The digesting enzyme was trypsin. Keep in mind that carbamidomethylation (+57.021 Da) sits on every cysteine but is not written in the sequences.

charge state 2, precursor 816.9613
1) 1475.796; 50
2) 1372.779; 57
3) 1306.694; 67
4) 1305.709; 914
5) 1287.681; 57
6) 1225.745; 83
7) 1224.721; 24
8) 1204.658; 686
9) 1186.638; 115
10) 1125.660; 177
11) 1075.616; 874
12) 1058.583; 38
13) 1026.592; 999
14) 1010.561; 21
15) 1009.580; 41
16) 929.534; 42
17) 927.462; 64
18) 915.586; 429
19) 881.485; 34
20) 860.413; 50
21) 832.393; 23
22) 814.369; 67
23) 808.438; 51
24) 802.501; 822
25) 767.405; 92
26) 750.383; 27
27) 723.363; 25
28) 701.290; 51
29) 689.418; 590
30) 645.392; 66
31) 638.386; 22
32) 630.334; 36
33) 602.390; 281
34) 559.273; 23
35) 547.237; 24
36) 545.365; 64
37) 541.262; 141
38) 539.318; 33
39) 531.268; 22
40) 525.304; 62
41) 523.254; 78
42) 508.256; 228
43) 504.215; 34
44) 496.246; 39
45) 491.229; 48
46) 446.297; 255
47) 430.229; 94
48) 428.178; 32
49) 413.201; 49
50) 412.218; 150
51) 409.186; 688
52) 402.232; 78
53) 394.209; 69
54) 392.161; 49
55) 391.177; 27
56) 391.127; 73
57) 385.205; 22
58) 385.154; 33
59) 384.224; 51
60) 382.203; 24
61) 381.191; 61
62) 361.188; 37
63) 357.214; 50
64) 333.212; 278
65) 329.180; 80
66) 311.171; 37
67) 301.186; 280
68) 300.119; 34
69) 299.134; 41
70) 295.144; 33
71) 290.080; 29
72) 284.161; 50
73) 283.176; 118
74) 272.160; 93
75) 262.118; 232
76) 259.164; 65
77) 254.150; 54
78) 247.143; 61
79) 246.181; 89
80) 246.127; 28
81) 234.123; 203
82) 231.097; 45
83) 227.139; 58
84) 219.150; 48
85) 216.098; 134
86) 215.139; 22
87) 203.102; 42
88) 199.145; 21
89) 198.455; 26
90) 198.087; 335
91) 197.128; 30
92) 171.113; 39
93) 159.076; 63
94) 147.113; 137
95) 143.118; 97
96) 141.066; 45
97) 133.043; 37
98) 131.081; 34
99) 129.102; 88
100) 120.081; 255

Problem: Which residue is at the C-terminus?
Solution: Lysine, i.e. K.

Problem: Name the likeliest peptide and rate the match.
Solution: NFFVVPGNINTGILK
Certainty: firm

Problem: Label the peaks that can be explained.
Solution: 1026.592 (y10+); 409.186 (b3+); 120.081 (immonium F); 262.118 (b2+); 508.256 (b4+); 234.123 (a2+); 1125.660 (y11+); 147.113 (y1+); 272.160 (int TGI); 129.102 (y1-H2O+); 329.180 (int INT); 394.209 (int FFV); 645.392 (y6+); 381.191 (a3+); 254.150 (int VPG); 808.438 (precursor-NH3++); 392.161 (b3-NH3+); 491.229 (b4-NH3+); 929.534 (y9+); 311.171 (int INT-H2O); 391.177 (b3-H2O+); 1224.721 (y12+)

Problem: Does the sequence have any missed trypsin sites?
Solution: Zero.

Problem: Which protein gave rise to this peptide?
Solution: NAD(P)-binding protein (SMACR_09151, A0A8S8ZT81), residues 242 to 256.

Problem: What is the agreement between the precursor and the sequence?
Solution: Theoretical m/z = 816.9590, thus error = +2.8 ppm.

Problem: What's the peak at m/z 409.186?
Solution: You are looking at b3+ at m/z 409.186, which corresponds to the first 3 residues (NFF), charge 1+.